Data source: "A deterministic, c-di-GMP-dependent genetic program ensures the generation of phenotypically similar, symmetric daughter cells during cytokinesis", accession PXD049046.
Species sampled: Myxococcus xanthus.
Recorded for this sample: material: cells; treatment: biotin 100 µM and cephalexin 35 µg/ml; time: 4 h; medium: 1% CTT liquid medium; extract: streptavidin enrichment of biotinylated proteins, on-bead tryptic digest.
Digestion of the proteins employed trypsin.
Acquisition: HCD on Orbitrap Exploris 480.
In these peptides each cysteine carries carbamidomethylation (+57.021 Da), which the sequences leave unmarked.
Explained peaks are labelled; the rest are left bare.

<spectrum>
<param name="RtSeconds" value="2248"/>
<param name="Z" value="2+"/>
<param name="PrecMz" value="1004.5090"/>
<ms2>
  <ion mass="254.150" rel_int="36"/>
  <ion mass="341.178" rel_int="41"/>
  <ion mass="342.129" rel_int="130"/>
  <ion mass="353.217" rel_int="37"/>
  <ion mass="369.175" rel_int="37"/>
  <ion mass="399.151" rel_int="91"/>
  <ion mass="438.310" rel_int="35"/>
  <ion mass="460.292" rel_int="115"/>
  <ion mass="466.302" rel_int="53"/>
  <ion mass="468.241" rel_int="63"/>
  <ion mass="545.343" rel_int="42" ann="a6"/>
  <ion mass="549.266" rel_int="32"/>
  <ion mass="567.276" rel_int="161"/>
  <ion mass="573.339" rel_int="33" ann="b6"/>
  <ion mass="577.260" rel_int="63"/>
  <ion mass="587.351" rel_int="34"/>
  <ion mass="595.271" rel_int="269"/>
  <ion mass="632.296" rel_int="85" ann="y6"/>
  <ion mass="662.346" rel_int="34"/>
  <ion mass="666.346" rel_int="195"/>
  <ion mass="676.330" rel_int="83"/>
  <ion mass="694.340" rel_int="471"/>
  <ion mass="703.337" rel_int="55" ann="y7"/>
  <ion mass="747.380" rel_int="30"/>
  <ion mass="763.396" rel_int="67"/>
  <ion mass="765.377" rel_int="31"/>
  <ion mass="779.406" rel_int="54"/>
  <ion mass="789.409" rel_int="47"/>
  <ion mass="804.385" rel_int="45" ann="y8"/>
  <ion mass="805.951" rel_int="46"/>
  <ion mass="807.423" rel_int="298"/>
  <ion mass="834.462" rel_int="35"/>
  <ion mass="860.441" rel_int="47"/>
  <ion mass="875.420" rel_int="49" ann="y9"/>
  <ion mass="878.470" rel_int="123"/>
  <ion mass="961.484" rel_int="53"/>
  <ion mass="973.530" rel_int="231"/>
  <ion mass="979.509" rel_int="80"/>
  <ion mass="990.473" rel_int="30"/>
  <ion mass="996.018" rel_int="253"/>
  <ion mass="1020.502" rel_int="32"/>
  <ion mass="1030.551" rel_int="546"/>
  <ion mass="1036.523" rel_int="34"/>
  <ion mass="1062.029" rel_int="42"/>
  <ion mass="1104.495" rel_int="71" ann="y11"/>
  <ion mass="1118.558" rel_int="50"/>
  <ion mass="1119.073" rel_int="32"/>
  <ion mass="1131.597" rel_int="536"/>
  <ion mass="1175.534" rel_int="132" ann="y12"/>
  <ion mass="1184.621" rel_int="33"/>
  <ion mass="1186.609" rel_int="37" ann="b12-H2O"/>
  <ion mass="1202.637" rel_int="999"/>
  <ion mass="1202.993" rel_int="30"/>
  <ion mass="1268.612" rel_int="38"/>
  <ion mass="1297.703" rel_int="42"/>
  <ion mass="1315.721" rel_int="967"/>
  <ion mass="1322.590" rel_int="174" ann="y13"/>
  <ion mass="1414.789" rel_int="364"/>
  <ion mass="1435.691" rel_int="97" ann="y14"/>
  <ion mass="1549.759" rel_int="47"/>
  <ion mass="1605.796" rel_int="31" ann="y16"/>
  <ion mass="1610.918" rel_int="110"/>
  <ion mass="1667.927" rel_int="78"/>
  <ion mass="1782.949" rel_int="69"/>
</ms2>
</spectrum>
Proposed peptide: VGVFGLLFANDATAPDSSAR (probable)
PTMs: none
Molecular formula: C89H138N24O29
Theoretical neutral mass: 2007.0062 Da
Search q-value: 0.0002
Measured neutral mass: 2007.003 Da